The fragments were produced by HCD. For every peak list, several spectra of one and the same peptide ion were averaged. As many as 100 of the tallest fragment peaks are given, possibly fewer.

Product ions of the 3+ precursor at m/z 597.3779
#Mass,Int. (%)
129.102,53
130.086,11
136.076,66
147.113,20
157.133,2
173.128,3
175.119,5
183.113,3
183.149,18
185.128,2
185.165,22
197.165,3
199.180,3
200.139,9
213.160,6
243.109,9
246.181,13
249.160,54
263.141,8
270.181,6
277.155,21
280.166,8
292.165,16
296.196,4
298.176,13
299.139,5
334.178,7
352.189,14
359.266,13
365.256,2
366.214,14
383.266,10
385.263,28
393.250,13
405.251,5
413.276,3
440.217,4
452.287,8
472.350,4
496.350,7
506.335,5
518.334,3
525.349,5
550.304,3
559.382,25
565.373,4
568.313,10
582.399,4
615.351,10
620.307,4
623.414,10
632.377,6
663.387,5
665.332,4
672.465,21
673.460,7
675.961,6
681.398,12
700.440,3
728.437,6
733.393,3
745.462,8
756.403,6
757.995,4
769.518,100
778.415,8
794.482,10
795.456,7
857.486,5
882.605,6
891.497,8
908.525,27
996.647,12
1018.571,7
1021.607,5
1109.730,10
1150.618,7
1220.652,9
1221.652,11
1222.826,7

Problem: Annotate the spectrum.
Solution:
- 769.518: y7
- 136.076: Imm-Y
- 249.160: a2
- 129.102: y1-H2O
- 385.263: y7++
- 908.525: b7
- 559.382: y5
- 185.165: int LV-CO
- 277.155: b2
- 672.465: y6
- 147.113: y1
- 292.165: int YK
- 359.266: y3
- 298.176: int PLS
- 246.181: y2
- 681.398: b5
- 996.647: y9
- 130.086: y1-NH3
- 794.482: b6
- 623.414: int PLSILV
- 1109.730: y10
- 568.313: b4
- 891.497: b7-NH3
- 280.166: int PLS-H2O
- 673.460: y6 13C
- 213.160: int LV
- 882.605: y8
- 675.961: y12++
- 1021.607: b8
- 405.251: int YKL
- 663.387: b5-H2O
- 472.350: y4
- 440.217: b3
- 518.334: int YKLL
- 413.276: int SILV
- 550.304: b4-H2O

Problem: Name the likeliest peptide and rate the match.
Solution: IYYKLLNLPLSILVK
ID confidence: very strong

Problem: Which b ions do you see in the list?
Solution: b2, b3, b4, b5, b6, b7 and b8.

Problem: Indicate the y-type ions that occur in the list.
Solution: y1, y2, y3, y4, y5, y6, y7, y8, y9, y10 and y12.

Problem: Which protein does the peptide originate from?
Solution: Glycerol-3-phosphate acyltransferase (plsB, P0A7A7), residues 7 to 21.

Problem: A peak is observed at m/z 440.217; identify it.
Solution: The m/z 440.217 peak is b3, meaning the first 3 residues (IYY), charge 1+.